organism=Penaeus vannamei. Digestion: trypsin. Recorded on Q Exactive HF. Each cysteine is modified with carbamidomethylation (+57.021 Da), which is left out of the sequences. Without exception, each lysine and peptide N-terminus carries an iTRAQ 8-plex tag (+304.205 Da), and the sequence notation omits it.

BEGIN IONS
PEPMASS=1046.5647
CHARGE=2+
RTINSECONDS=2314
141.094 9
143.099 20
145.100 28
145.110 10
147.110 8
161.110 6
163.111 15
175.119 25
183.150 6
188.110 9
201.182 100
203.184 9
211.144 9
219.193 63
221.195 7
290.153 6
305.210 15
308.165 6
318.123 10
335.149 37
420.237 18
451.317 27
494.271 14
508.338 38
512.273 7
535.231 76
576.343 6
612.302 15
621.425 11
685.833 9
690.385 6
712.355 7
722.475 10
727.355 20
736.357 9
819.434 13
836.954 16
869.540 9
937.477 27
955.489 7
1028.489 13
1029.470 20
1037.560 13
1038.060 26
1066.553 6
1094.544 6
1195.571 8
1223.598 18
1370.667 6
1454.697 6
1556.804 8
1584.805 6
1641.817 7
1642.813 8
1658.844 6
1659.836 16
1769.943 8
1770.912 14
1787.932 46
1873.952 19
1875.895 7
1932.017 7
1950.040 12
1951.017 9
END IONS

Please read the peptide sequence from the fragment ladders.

Charge 2+ and m/z 1046.5647 put the neutral mass of the precursor at 2091.115 Da.

The y ladder begins at 19.018 (water plus a proton) and is read from the C-terminus:
y1 451.317: +432.299 = K(+304.21)
y2 508.338: +57.021 = G
y3 621.425: +113.087 = L/I
y4 722.475: +101.050 = T
y5 869.540: +147.065 = F
Taking the last y ion from MH+ leaves 1222.58 = a stretch that the mass alone does not identify

b series, N-terminal end first, starting from the mass of a proton (1.007):
b1 420.237: +419.230 = D with the terminal +304.21
b2 576.343: +156.106 = R
b3 690.385: +114.042 = N
b4 819.434: +129.049 = E
b6 1094.544: +275.110 = possibly F + Q, or M(+15.99) + Q (order not shown)
b7 1223.598: +129.054 = E
b8 1370.667: +147.069 = F
b10 1584.805: +214.138 = possibly L/I + T (order not shown)
b11 1641.817: +57.012 = G
What remains between the final b ion and the whole peptide (MH+, less water)? 432.29 = K(+304.21)

Reading, N- to C-terminus: DRNE[gap 275.110]EFTLGK (unresolved stretches are given as masses). Mass does not tell L from I, so L stands for either.

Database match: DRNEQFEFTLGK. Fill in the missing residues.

QF weighs 275.127, for the gap of 275.110.
The peptide's calculated mass is 2091.121 Da.

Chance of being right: 99%
Peaks accounted for: 420.237 (b(1)); 451.317 (y(1)); 508.338 (y(2)); 576.343 (b(2)); 612.302 (b(7)²⁺); 621.425 (y(3)); 685.833 (b(8)²⁺); 690.385 (b(3)); 722.475 (y(4)); 727.355 (b(9)-H2O²⁺); 736.357 (b(9)²⁺); 819.434 (b(4)); 836.954 (y(11)²⁺); 869.540 (y(5)); 1037.560 (parent-H2O²⁺); 1038.060 (parent-NH3²⁺); 1066.553 (a(6)); 1094.544 (b(6)); 1223.598 (b(7)); 1370.667 (b(8)); 1454.697 (b(9)-NH3); 1556.804 (a(10)); 1584.805 (b(10)); 1641.817 (b(11)); 1642.813 (b(11) M+1)